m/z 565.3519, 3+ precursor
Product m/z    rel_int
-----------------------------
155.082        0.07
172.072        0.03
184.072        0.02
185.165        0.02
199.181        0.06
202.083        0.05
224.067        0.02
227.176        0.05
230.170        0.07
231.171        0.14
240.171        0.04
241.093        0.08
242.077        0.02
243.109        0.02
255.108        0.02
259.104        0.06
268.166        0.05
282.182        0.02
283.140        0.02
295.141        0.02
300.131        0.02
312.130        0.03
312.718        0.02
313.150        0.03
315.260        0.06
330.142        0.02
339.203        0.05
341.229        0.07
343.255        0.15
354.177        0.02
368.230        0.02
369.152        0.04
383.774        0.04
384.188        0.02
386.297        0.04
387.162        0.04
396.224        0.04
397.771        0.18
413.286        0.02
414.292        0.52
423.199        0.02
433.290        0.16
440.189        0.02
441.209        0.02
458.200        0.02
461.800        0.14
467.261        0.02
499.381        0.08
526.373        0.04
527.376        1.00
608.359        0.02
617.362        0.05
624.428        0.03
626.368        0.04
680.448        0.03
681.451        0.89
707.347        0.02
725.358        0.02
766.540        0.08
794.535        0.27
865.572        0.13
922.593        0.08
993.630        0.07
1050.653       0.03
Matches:
#1 [TMT6plex]-IAIPGLAGAGNSVLLV (prob. 99%)
Mods: a TMT 6/10/11-plex tag on the N-terminus; Formula: C75[13C]4H137N18[15N]O21; Monoisotopic mass: 1693.0341 Da; Precursor error: -0.1 ppm; Intensity explained: 76%; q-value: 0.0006; Precursor neutral mass: 1693.034 Da; Cleavage: one end was not made by the enzyme; Residues the ladder does not order: N11-L14, L15-V16
Peaks accounted for: y(2) = 231.171 | b(1) = 343.255 | b(2) = 414.292 | b(3) = 527.376 | b(4) = 624.428 | b(5) = 681.451 | b(6) = 794.535 | b(7) = 865.572 | b(8) = 922.593 | b(9) = 993.630 | b(10) = 1050.653 | a(1) = 315.260 | a(2) = 386.297 | a(3) = 499.381 | a(6) = 766.540 | int PG = 155.082 | int GN = 172.072 | int NS-H2O = 184.072 | int LL-CO = 199.181 | int NS = 202.083 | int LL = 227.176 | int GNS-H2O = 241.093 | int AGN = 243.109 | int GNS = 259.104 | int IPG = 268.166 | int AIP = 282.182 | int GAGN = 300.131 | int AGNS = 330.142 | int AIPG = 339.203 | int PGLAG = 396.224 | int PGLAGA = 467.261 | whole tag = 230.170

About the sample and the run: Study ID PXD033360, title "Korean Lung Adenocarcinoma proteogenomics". The sample was prepared from Homo sapiens. Sample conditions: material: lung tissue; clinical group: never-smoker lung adenocarcinoma without EGFR or ALK alteration; extract: tryptic peptides, high-pH reversed-phase fraction, global proteome; fraction: 2. The proteins underwent trypsin digestion. Fragment spectra were generated by HCD and measured on Q Exactive.